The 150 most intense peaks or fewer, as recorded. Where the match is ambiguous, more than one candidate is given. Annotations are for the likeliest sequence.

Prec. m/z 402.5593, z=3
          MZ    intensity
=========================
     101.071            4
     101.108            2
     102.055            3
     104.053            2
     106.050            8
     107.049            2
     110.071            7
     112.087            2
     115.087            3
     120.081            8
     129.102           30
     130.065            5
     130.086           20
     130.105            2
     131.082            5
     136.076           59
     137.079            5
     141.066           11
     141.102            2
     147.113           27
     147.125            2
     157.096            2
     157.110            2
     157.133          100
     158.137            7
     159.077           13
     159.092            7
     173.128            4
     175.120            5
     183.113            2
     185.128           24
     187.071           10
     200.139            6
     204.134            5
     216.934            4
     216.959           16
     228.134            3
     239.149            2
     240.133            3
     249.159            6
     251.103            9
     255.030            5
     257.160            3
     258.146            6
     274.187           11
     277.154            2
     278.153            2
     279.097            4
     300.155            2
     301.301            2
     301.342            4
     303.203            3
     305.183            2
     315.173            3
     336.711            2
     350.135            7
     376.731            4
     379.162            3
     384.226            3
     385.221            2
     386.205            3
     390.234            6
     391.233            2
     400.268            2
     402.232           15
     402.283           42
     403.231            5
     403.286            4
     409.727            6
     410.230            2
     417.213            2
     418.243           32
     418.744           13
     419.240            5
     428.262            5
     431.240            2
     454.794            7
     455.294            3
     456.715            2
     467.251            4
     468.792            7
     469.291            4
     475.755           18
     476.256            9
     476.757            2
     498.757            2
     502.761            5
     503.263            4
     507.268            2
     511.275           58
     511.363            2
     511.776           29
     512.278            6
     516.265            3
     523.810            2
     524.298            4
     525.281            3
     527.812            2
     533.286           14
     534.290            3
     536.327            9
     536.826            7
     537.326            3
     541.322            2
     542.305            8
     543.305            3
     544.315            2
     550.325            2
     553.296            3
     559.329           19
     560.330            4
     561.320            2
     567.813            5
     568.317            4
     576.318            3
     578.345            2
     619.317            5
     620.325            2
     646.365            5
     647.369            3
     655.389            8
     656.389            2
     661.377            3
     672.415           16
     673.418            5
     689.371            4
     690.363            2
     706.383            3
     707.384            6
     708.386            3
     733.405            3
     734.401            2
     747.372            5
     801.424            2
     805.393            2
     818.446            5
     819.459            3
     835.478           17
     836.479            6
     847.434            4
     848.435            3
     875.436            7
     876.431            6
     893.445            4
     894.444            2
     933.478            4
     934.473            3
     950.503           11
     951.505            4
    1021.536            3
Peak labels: y1 147.11, y4 559.33, y5 672.42, y5^2+ 336.71, y6 835.48, y6^2+ 418.24, y7 950.50, y7^2+ 475.76, y8 1021.54, y8^2+ 511.28, y9^2+ 567.81, b2 185.13, y1-H2O 129.10, y1-NH3 130.09, y2-H2O 257.16, y2-NH3 258.15, y3-H2O 385.22, y3-NH3 386.21, y4-H2O 541.32, y4-NH3 542.31, y5-NH3 655.39, y6-NH3 818.45, y6-NH3^2+ 409.73, y7-NH3 933.48, y8-NH3^2+ 502.76, a2 157.13, internal AD 187.07, internal YI-CO 249.16, internal DY-CO 251.10, internal YI 277.15, internal DY 279.10, internal LAD 300.16, internal ADY 350.14, immonium Q 101.07, immonium K 101.11, immonium R-NH3 112.09, immonium Y 136.08, y1-H2O M+1 130.11, immonium Y M+1 137.08, a2 M+1 158.14, y6-NH3^2+ M+1 410.23, y6^2+ M+1 418.74, y7^2+ M+1 476.26, y7^2+ M+2 476.76, y8-NH3^2+ M+1 503.26, y8^2+ M+1 511.78, y8^2+ M+2 512.28, y4-NH3 M+1 543.31, y4 M+1 560.33, y9^2+ M+1 568.32, y5-NH3 M+1 656.39, y5 M+1 673.42, y6 M+1 836.48, y7-NH3 M+1 934.47, y7 M+1 951.51
Putative IDs:
* ALADYIRQQK: high, 99%
Calculated mass: 1204.6564 Da
Cleavages seen: 7 of 9
Protein's organism: Mus musculus
Observed mass: 1204.656 Da
Probably mixed in: ASINMLR [z=2] - b2 159.08, y1 175.12, y3 419.24, y4 533.29, y5 646.37, y6 733.41

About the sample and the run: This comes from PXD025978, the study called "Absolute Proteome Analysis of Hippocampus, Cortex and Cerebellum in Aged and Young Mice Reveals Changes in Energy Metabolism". The sample was taken from Mus musculus. Experimental condition: strain: C57BL/10J; extract: SDS lysate, MED FASP LysC and trypsin digest. Proteolysis: trypsin. Measured on Q Exactive HF (HCD).